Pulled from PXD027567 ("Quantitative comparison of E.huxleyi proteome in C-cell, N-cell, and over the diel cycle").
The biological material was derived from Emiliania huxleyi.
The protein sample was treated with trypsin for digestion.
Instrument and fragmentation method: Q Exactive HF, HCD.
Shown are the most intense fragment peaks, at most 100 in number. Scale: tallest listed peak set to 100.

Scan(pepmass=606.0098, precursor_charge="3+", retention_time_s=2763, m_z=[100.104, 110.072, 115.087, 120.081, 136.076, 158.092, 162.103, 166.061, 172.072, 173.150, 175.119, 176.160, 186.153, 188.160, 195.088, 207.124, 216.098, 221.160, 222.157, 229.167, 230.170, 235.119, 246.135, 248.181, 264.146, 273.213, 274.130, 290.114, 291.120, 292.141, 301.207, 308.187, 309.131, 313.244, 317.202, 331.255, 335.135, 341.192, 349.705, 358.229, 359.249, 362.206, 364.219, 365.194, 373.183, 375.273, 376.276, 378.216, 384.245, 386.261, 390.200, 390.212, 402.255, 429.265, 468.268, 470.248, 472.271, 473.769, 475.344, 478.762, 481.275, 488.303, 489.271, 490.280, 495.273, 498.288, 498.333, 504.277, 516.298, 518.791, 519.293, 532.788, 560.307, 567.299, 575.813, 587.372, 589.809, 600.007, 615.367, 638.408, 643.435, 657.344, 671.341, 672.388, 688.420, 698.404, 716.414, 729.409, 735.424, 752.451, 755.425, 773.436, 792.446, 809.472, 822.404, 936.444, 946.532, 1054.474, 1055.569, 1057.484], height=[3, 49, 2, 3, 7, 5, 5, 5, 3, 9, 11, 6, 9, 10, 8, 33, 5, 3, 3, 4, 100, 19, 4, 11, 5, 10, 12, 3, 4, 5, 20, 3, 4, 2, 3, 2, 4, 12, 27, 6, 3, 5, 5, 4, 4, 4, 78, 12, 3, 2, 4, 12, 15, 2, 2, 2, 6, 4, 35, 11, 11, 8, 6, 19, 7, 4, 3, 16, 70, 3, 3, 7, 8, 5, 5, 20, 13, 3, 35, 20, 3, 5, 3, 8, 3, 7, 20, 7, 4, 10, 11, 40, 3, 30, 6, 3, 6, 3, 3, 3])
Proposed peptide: [+229.1629]-ATNVTGPHGNYVK[+229.1629], probability 99%
Molecular formula: C75[13C]8H132N20[15N]2O23
Monoisotopic mass: 1815.0045 Da
Peak labels: y1+ (376.276) | y2+ (475.344) | y3+ (638.408) | y4+ (752.451) | y5+ (809.472) | y6+ (946.532) | y6++ (473.769) | b1+ (301.207) | b2+ (402.255) | b3+ (516.298) | b4+ (615.367) | b5+ (716.414) | b6+ (773.436) | b8++ (504.277) | b9++ (532.788) | b10++ (589.809) | b11++ (671.341) | y1-NH3+ (359.249) | y4-NH3+ (735.424) | y5-NH3+ (792.446) | b2-H2O+ (384.245) | b3-H2O+ (498.288) | b5-H2O+ (698.404) | b6-H2O+ (755.425) | b8-H2O++ (495.273) | a1+ (273.213) | a3+ (488.303) | a4+ (587.372) | a5+ (688.420) | precursor-H2O+++ (600.007) | GN internal (172.072) | HG internal (195.088) | PH-CO internal (207.124) | TN internal (216.098) | PH internal (235.119) | GPH internal (292.141) | HGN internal (309.131) | GNY internal (335.135) | imm. H (110.072) | imm. Y (136.076) | whole tag (230.170)